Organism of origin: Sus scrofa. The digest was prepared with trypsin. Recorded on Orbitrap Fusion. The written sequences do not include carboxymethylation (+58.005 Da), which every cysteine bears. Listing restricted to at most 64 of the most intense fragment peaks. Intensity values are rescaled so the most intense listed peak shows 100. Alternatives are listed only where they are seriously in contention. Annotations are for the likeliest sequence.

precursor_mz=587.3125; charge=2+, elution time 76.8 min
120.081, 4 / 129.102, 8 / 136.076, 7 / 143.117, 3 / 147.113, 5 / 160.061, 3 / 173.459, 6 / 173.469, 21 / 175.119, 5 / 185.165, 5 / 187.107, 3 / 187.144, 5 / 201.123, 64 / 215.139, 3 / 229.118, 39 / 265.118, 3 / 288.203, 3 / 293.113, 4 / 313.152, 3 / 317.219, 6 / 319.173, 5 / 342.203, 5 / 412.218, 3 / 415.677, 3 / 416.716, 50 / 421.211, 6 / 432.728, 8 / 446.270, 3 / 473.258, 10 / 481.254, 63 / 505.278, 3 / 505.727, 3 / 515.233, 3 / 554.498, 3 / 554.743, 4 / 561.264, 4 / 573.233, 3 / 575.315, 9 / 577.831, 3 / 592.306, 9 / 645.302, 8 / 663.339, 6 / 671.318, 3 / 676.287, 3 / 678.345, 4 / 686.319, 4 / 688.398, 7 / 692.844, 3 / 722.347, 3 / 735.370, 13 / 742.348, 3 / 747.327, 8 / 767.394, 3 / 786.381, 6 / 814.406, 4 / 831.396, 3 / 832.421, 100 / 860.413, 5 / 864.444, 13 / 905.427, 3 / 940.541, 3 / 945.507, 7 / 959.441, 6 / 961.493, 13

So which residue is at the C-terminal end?
Lysine, written K.

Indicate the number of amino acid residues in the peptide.
11 residues long.

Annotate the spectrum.
m/z 147.113: y1
m/z 421.211: y3
m/z 678.345: y6
m/z 735.370: y7
m/z 832.421: y8
m/z 416.716: y8++
m/z 945.507: y9
m/z 473.258: y9++
m/z 229.118: b2
m/z 342.203: b3
m/z 129.102: y1-H2O
m/z 814.406: y8-H2O
m/z 201.123: a2
m/z 313.152: PGSA internal
m/z 412.218: PGSAV internal
m/z 573.233: PGSAVC internal

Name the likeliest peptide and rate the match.
DILPGSAVCLK
Match confidence: 99%
Could also be: none close

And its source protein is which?
Ig-like domain-containing protein (A0A5G2QM05), residues 175 to 185 (other genes whose proteins hold it: 3).

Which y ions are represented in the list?
y1, y3, y6, y7, y8 and y9.

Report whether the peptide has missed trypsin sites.
None present.